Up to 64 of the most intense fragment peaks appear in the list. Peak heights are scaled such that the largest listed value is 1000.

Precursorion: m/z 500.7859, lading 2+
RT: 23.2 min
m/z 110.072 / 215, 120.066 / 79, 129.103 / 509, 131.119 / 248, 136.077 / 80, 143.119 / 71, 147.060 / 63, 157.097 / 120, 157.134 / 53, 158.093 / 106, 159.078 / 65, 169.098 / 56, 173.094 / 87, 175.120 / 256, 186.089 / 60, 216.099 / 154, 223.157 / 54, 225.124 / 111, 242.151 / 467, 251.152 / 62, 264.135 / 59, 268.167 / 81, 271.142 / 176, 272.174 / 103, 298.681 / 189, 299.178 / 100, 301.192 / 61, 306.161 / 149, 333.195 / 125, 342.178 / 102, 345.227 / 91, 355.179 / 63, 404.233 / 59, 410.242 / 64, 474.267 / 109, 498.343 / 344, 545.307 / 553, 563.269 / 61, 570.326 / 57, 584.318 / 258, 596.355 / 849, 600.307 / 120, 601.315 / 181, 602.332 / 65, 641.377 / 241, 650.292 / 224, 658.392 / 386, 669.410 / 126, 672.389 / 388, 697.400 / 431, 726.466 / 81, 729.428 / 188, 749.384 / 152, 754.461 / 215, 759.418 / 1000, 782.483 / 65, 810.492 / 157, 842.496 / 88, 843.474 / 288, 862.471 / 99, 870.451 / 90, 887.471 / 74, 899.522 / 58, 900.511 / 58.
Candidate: TGGIC[Propionamide]PIIR (fairly confident)
Modifications: propionamide on C5
Molecular formula: C43H77N13O12S
Residues whose order the peaks leave open: P6-I8
Marked peaks: {"158.093": "y1-17", "159.078": "b2", "175.120": "y1", "216.099": "b3", "498.343": "y4", "672.389": "y5", "842.496": "y7", "899.522": "y8"}
Likely also present: GVNALAEAVR [z=2] - b2 157.097, b3 271.142, b4 342.178, y3 345.227, y4 474.267, y5 545.307, y6 658.392, y7 729.428, y8 843.474

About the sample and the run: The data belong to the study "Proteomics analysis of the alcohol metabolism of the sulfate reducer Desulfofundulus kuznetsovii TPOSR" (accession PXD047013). Organism of origin: Desulfofundulus sp. TPOSR. Conditions of this sample: strain: TPOSR (DSM 110707); genome: GCF_011393055.1; material: cells; treatment: lactate (20 mM) as electron donor; time: mid-exponential phase. Protein cleavage by trypsin. Run on Orbitrap Exploris 480, fragmented with HCD.